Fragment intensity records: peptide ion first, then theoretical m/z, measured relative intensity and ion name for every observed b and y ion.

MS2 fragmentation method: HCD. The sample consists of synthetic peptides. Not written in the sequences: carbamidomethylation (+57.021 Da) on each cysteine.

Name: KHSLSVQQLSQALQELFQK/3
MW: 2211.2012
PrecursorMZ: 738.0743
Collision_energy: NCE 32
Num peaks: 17
147.1128 50 y1
422.2398 46 y3
454.7511 54 b8 2+
535.3239 33 y4
618.8384 30 b11 2+
652.3777 37 b6
654.3569 41 b12 2+
664.3665 59 y5
780.4363 37 b7
792.4250 35 y6
905.5091 93 y7
908.4948 43 b8
976.5462 74 y8
1021.5789 28 b9
1104.6047 30 y9
1191.6368 100 y10
1304.7208 28 y11

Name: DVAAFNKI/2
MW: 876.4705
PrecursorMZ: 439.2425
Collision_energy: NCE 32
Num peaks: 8
132.1019 5 y1
215.1026 100 b2
260.1969 45 y2
286.1397 32 b3
374.2398 32 y3
521.3082 32 y4
592.3453 32 y5
663.3824 77 y6

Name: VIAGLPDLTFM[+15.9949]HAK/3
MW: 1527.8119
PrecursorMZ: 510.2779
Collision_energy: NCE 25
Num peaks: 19
147.1128 1 y1
213.1598 23 b2
218.1499 2 y2
284.1969 2 b3
341.2183 1 b4
355.2088 1 y3
432.2258 2 y7 2+
454.3024 1 b5
502.2442 2 y4
538.2657 100 y9 2+
594.8077 7 y10 2+
623.3184 11 y11 2+
649.3126 5 y5
658.8370 70 y12 2+
715.3790 5 y13 2+
750.3604 7 y6
863.4444 3 y7
978.4713 3 y8
1075.5240 15 y9

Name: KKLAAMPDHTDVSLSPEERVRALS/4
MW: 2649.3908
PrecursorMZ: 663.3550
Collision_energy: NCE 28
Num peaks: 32
110.0706 16 immonium H
129.1022 72 b2 2+
257.1972 20 b2
351.2245 4 y6 2+
370.2813 12 b3
415.7458 24 y7 2+
496.7709 16 b9 2+
547.2948 8 b10 2+
572.3094 4 y10 2+
599.3148 36 y16 3+
604.8082 12 b11 2+
628.8515 8 y11 2+
643.3960 8 b6
654.3425 20 b12 2+
670.0080 76 y18 3+
672.3675 28 y12 2+
697.8585 4 b13 2+
713.6882 28 y19 3+
721.9017 40 y13 2+
737.3672 28 y20 3+
761.0462 48 y21 3+
779.4152 56 y14 2+
798.7409 100 y22 3+
829.9390 60 y15 2+
841.4392 48 y23 3+
855.4757 8 b8
898.4685 20 y16 2+
955.9819 8 y17 2+
1004.5084 76 y18 2+
1070.0286 8 y19 2+
1105.5471 4 y20 2+
1141.0657 4 y21 2+

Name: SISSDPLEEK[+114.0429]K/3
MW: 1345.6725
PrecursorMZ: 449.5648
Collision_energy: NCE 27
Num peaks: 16
147.1128 16 y1
201.1234 44 b2
288.1554 6 b3
389.2507 22 y2
429.2400 100 y6 2+
486.7535 25 y7 2+
490.2144 17 b5
518.2933 27 y3
530.2695 4 y8 2+
573.7855 26 y9 2+
587.2672 10 b6
630.3275 7 y10 2+
647.3359 84 y4
760.4199 21 y5
857.4727 83 y6
972.4996 16 y7

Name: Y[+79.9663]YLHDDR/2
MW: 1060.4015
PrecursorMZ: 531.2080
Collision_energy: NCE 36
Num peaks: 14
175.1190 65 y1
271.6195 37 y4 2+
290.1459 100 y2
328.1616 15 y5 2+
329.1252 8 b4 2+
405.1729 47 y3
407.1003 75 b2
520.1843 11 b3
542.2318 72 y4
655.3158 78 y5
657.2432 4 b4
772.2702 6 b5
818.3792 5 y6
887.2971 3 b6

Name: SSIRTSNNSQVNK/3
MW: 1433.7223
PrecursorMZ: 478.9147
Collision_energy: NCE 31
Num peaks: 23
147.1128 38 y1
175.0713 42 b2
222.6319 4 b4 2+
261.1557 66 y2
288.1554 6 b3
360.2242 58 y3
373.6932 6 b7 2+
430.7147 14 b8 2+
444.2565 12 b4
474.2307 20 b9 2+
488.2827 41 y4
545.3042 14 b5
574.2944 34 y10 2+
575.3148 71 y5
630.8364 100 y11 2+
632.3362 20 b6
674.3524 53 y12 2+
689.3577 25 y6
746.3792 62 b7
803.4006 8 y7
860.4221 23 b8
890.4326 5 y8
947.4541 6 b9

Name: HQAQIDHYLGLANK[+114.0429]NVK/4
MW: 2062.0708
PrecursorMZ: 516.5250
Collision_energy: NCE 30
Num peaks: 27
147.1128 13 y1
246.1812 4 y2
266.1248 9 b2
301.6847 2 y4 2+
337.1619 2 b3
358.7061 4 y5 2+
360.2242 12 y3
394.2247 3 y6 2+
415.6988 28 b7 2+
465.2205 5 b4
497.2305 28 b8 2+
553.7725 16 b9 2+
568.6252 1 b14 3+
578.3045 3 b5
582.2833 100 b10 2+
602.3621 13 y4
606.6396 1 b15 3+
638.8253 28 b11 2+
674.3439 9 b12 2+
693.3315 10 b6
716.4050 16 y5
731.3653 5 b13 2+
787.4421 9 y6
830.3904 6 b7
900.5261 1 y7
957.5476 2 y8
993.4537 2 b8

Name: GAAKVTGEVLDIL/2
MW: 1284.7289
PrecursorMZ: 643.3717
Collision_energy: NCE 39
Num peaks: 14
129.0659 15 b2
132.1019 17 y1
200.1030 10 b3
245.1860 39 y2
328.1979 49 b4
357.6927 7 b8 2+
407.2269 2 b9 2+
427.2664 84 b5
528.3140 32 b6
585.3355 14 b7
714.3781 100 b8
813.4465 72 b9
926.5306 6 b10
1041.5575 37 b11